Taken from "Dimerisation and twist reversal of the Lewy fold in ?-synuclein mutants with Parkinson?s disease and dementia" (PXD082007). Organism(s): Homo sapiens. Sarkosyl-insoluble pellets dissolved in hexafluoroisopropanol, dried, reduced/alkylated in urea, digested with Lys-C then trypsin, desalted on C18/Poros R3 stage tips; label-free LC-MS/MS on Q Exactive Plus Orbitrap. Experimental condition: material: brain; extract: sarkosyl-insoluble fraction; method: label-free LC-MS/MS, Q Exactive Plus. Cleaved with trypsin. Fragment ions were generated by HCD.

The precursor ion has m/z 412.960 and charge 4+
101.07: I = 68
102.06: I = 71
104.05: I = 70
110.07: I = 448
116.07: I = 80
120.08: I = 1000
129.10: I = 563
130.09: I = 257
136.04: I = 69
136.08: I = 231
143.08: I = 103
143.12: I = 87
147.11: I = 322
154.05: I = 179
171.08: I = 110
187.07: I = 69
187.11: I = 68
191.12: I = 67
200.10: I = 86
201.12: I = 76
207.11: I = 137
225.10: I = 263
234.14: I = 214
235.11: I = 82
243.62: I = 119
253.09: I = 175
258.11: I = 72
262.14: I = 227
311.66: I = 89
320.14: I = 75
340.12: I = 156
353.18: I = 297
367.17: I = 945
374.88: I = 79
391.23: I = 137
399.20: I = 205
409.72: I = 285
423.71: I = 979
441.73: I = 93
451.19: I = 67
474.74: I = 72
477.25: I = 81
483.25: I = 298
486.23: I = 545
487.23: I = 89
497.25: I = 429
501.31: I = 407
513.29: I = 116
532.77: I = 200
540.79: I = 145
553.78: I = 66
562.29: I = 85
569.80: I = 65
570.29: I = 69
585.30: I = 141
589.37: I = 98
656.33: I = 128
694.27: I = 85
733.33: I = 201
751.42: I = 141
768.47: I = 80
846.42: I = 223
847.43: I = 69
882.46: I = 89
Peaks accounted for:
120.08	immonium F
423.71	b7++
367.17	b6++
129.10	y1-H2O
486.23	y4
110.07	immonium H
497.25	b8++
147.11	y1
225.10	internal SH
130.09	y1-NH3
262.14	y2
846.42	b7
399.20	y3
733.33	b6
532.77	b9++
253.09	internal HD
340.12	internal SHD
585.30	y5
656.33	y6
243.62	y4++
200.10	y3++
235.11	y4-NH3++
320.14	b3
258.11	internal EQ
102.06	immonium E
101.07	immonium Q
187.11	internal VS
Sequences that fit:
1) [Gln->pyro-Glu]-QAHREQLFAVSHDK: 0.99
PTMs: cyclisation to pyroglutamate on the N-terminus
Molecular formula: C72H109N23O22
Matched intensity: 64%
Backbone bonds with an ion: 9 of 13
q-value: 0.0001
Organism: Homo sapiens
Precursor neutral mass: 1647.811 Da